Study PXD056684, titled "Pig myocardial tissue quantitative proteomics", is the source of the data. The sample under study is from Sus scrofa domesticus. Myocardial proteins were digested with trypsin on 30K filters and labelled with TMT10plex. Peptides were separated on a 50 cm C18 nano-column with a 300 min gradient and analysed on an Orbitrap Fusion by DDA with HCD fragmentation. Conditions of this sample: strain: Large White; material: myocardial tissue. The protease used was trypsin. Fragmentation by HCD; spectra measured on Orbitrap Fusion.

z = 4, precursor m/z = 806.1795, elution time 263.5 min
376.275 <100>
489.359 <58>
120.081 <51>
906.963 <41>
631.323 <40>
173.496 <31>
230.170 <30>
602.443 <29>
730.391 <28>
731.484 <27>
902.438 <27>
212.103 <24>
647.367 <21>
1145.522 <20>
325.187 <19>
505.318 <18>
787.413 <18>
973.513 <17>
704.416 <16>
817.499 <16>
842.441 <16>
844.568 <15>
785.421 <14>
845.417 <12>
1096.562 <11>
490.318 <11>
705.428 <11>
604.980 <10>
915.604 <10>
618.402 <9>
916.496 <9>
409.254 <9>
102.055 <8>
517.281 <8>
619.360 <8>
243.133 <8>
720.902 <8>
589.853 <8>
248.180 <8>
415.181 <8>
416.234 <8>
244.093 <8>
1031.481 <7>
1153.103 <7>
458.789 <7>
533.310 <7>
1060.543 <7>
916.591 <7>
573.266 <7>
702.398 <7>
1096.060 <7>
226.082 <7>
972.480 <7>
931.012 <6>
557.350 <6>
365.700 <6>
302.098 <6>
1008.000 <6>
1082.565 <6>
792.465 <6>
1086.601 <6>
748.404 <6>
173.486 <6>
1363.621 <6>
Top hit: [+229.1629]-AQDTAELFFEDVRLPASALLGEENK[+229.1629]
Conf.: high, 90%
Runners-up: none
Molecular formula: C138[13C]8H231N33[15N]2O46; Measured neutral mass: 3220.689 Da
Fragment ions: 376.275 y1, 120.081 Imm-F, 230.170 intact tag, 730.391 y4-H2O, 787.413 y5-H2O, 845.417 b6, 1096.562 b18++ 13C, 490.318 y2, 102.055 Imm-E, 619.360 y3, 1060.543 b17++, 1096.060 b18++, 365.700 y4-H2O++, 748.404 y4